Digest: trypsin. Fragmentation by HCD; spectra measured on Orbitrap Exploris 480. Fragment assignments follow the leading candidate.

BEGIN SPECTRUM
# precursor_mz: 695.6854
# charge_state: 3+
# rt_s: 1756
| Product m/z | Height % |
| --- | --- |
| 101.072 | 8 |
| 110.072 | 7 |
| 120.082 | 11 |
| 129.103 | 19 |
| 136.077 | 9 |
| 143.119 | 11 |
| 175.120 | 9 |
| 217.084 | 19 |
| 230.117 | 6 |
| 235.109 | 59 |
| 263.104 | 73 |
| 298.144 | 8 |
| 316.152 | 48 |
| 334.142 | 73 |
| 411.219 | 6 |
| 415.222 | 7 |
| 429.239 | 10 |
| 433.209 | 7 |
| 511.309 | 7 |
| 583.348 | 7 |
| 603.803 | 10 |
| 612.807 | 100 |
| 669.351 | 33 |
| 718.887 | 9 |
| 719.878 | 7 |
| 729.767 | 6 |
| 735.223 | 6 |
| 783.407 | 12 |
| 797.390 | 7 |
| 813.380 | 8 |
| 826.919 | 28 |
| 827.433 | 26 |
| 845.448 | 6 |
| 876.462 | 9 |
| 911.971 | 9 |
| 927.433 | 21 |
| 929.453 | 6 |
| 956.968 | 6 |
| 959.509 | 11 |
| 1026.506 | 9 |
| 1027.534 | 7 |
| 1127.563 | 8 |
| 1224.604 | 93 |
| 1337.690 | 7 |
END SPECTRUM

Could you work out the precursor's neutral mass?
Computed: 2084.034 Da. Method: (m/z − 1.00728) × 3.

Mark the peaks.
175.120 → y1 +R
511.309 → y4 +KAH
927.433 → y8
1026.506 → y9 +V
1127.563 → y10 +T
1224.604 → y11 +P
612.807 → y11^2
1337.690 → y12 +L
669.351 → y12^2
718.887 → y13^2 +V
783.407 → y14^2 +E
826.919 → y15^2 +S
876.462 → y16^2 +V
911.971 → y17^2 +A
263.104 → b2 +DF
334.142 → b3 +A
433.209 → b4 +V
603.803 → y11-H2O^2
235.109 → a2
217.084 → internal-SE
298.144 → internal-VSE-H2O
316.152 → internal-VSE
415.222 → internal-VSEV
429.239 → internal-SEVL
110.072 → immonium H
120.082 → immonium F

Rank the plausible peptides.
DFAVSEVLPTVDADDKAHR
Probability correct: 99%
Could also be: none in contention

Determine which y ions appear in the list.
y1, y4, y8, y9, y10, y11, y12, y13, y14, y15, y16 and y17.

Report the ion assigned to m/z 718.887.
The ion observed at m/z 718.887 is y13^2. It represents the last 13 residues (VLPTVDADDKAHR), charge 2+.